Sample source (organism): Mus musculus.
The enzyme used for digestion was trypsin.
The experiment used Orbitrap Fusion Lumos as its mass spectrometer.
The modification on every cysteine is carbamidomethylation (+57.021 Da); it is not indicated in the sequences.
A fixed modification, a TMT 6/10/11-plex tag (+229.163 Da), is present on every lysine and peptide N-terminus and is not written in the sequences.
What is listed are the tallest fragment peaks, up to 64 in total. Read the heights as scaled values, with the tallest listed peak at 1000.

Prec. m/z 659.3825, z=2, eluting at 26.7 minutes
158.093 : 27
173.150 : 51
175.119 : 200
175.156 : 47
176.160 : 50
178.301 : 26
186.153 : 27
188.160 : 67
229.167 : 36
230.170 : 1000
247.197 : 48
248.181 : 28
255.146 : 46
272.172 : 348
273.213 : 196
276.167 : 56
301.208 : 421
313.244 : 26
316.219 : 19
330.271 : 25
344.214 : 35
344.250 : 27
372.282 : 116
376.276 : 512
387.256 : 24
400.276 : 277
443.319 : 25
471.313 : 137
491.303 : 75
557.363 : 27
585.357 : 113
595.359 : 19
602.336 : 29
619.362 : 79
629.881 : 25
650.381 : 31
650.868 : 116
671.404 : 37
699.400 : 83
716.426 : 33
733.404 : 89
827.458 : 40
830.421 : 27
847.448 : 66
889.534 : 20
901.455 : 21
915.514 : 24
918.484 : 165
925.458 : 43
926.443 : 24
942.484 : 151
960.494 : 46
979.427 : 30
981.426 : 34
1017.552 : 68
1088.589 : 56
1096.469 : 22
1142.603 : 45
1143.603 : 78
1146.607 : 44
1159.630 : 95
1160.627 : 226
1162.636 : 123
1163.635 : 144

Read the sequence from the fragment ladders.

The 2+ precursor ion, m/z 659.3825, has neutral mass 1316.750 Da.

Stepping through the y ions from the C-terminus, beginning from water plus a proton (19.018):
y1 376.276: +357.258 = K(+229.16)
y2 491.303: +115.027 = D
y3 619.362: +128.059 = Q
y4 733.404: +114.042 = N
y5 847.448: +114.044 = N
y6 918.484: +71.036 = A
y7 1017.552: +99.068 = V
From the last y ion to the intact peptide (MH+): 300.21 = A with the terminal +229.16

b series from the N-terminal end, starting value H+ (1.007):
b1 301.208: +300.201 = A with the terminal +229.16
b2 400.276: +99.068 = V
b3 471.313: +71.037 = A
b4 585.357: +114.044 = N
b5 699.400: +114.043 = N
b6 827.458: +128.058 = Q
b7 942.484: +115.026 = D
Between the last b ion and the whole peptide (MH+ - H2O): 357.26 = K(+229.16)

Peptide matched to the spectrum: AVANNQDK, computed mass 1316.745 Da.

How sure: 99%
Fragment assignments: 230.170: whole tag, 273.213: a(1), 301.208: b(1), 372.282: a(2), 376.276: y(1), 400.276: b(2), 443.319: a(3), 471.313: b(3), 491.303: y(2), 557.363: a(4), 585.357: b(4), 602.336: y(3)-NH3, 619.362: y(3), 650.381: p-H2O++, 650.868: p-NH3++, 671.404: a(5), 699.400: b(5), 733.404: y(4), 827.458: b(6), 830.421: y(5)-NH3, 847.448: y(5), 901.455: y(6)-NH3, 918.484: y(6), 925.458: b(7)-NH3, 942.484: b(7), 1017.552: y(7)